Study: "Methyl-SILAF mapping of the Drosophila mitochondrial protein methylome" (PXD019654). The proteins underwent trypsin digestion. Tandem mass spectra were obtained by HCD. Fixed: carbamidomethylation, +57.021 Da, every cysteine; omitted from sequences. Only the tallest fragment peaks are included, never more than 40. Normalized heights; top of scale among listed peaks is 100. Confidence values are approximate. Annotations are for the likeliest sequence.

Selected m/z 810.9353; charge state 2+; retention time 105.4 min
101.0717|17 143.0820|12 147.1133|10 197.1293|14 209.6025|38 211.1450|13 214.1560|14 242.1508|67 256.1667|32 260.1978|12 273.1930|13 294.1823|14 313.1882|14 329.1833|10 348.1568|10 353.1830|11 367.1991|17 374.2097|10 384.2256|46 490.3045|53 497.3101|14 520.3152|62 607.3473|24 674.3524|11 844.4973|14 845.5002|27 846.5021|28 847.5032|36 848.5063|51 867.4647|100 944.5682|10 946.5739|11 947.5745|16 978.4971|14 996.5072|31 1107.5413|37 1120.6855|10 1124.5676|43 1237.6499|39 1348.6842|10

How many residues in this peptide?
Residue count: 14.

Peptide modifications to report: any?
None.

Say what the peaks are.
101.0717: imm(Q), 143.0820: b2+, 147.1133: y1+, 214.1560: IQ-CO internal, 242.1508: IQ internal, 256.1667: b3+, 260.1978: y2+, 313.1882: AIQ internal, 348.1568: PYS internal, 367.1991: b4-NH3+, 374.2097: PYL internal, 384.2256: b4+, 497.3101: b5+, 520.3152: y4+, 607.3473: y5+, 674.3524: y11-H2O++, 867.4647: y7+, 978.4971: y8-H2O+, 996.5072: y8+, 1107.5413: y9-NH3+, 1124.5676: y9+, 1237.6499: y10+, 1348.6842: y11-NH3+

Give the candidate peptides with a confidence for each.
AAIQIQEPYSPYLK (confidence 99%)

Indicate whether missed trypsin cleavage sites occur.
No site was missed.

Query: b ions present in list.
b2, b3, b4 and b5.

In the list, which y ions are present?
y1, y2, y4, y5, y7, y8, y9 and y10.